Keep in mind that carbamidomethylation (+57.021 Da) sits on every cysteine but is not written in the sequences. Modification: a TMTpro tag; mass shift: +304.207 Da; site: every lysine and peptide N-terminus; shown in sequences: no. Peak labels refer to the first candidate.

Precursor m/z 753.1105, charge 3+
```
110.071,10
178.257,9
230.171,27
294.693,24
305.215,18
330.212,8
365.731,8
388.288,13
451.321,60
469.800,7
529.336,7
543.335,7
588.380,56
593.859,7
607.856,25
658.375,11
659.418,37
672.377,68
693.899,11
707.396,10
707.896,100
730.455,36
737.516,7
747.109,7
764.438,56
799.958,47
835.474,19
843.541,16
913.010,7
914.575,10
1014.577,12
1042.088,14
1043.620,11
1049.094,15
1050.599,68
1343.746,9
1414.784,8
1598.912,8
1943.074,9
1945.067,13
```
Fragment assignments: [(110.071, "Imm-H"), (294.693, "y2++"), (305.215, "tag ion"), (330.212, "y3++"), (365.731, "y4++"), (451.321, "y1+"), (469.800, "b3++"), (543.335, "b4++"), (588.380, "y2+"), (607.856, "b5++"), (659.418, "y3+"), (672.377, "b6++"), (707.896, "b7++"), (730.455, "y4+"), (737.516, "b1+"), (747.109, "prec-H2O+++"), (764.438, "b8++"), (799.958, "b9++"), (835.474, "b10++"), (843.541, "y5+"), (914.575, "y6+"), (1043.620, "y7+"), (1343.746, "b6+"), (1414.784, "b7+"), (1598.912, "b9+")]
Suggested sequence: KSNFEEALAAHK - 99%
Chemical formula: C83[13C]21H168N20[15N]6O28
Calculated monoisotopic mass: 2256.3048 Da
Share of listed intensity explained: 74%
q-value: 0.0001
From protein: Protein disulfide-isomerase (P4hb, P09103)
Location: 33-44
Species: Mus musculus
Observed mass: 2256.310 Da
Residues whose order the peaks leave open: S2-N3

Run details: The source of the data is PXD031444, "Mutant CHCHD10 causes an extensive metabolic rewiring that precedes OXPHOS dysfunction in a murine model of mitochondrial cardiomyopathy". Source organism: Mus musculus. The sample: material: heart. Enzyme: trypsin. Fragment spectra were generated by HCD and measured on Orbitrap Fusion Lumos.